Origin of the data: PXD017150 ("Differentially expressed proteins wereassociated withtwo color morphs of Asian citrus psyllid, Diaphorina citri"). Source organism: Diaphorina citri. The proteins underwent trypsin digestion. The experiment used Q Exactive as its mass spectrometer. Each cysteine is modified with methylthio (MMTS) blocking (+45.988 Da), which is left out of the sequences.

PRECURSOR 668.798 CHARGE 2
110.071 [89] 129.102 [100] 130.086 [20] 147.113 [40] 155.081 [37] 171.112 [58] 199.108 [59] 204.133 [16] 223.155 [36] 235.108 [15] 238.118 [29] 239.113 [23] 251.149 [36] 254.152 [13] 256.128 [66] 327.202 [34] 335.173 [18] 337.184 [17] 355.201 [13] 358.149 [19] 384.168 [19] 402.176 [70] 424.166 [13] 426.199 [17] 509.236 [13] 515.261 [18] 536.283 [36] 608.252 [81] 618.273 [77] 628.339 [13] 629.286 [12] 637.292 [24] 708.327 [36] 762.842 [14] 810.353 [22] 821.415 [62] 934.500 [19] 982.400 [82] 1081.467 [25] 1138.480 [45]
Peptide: TPGVGDTTPSAGCK
Estimated confidence: 99%
Modifications: only the fixed ones; Elemental formula: C53H89N15O21S2; Calculated monoisotopic mass: 1335.5799 Da; Intensity explained: 60%; Taxon: Diaphorina citri; Observed mass: 1335.581 Da; Order taken from the database: G5-D6, P9-S10, A11-C13
Interpreted peaks: 129.102 y1-H2O; 130.086 y1-NH3; 147.113 y1; 155.081 int PG; 171.112 a2; 199.108 b2; 238.118 b3-H2O; 254.152 int PGV; 256.128 b3; 327.202 a4; 337.184 b4-H2O; 355.201 b4; 424.166 y4; 426.199 int PGVGD; 509.236 b6-H2O; 608.252 y6; 618.273 y13++; 810.353 y8; 982.400 y10; 1081.467 y11; 1138.480 y12